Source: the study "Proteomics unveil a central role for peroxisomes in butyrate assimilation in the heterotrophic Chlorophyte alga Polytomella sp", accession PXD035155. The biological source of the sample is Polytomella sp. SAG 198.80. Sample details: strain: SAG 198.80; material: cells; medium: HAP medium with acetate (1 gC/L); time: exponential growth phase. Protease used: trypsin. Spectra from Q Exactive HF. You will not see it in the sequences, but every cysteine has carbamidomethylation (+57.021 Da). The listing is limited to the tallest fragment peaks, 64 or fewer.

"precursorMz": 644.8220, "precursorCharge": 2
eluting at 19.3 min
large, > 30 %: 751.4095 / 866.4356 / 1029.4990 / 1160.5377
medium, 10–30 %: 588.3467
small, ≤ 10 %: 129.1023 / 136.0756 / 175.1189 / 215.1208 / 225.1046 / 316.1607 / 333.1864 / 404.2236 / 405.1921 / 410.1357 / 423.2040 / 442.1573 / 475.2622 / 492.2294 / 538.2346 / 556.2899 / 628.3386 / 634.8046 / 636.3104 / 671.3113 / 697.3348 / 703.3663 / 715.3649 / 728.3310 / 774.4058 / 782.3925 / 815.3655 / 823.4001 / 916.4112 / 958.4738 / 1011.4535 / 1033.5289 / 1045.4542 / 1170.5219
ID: KMYDYLAATGR
ID confidence: 99%
Molecular formula: C57H89N15O17S | Explained intensity: 80% | Bonds covered: 9 of 10 | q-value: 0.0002 | Measured neutral mass: 1287.629 Da
Matched peaks: 136.0756 is immonium Y; 175.1189 is y1; 316.1607 is y3-NH3; 333.1864 is y3; 404.2236 is y4; 405.1921 is b3-H2O; 410.1357 is internal MYD; 423.2040 is b3; 442.1573 is internal YDY; 475.2622 is y5; 538.2346 is b4; 588.3467 is y6; 636.3104 is parent-NH3(2+); 751.4095 is y7; 866.4356 is y8; 1029.4990 is y9; 1160.5377 is y10
Probable co-eluting peptide: QLETSGDYAFR (2+, m/z 643.80): 556.2899 is y4; 671.3113 is y5; 728.3310 is y6; 815.3655 is y7; 916.4112 is y8; 1045.4542 is y9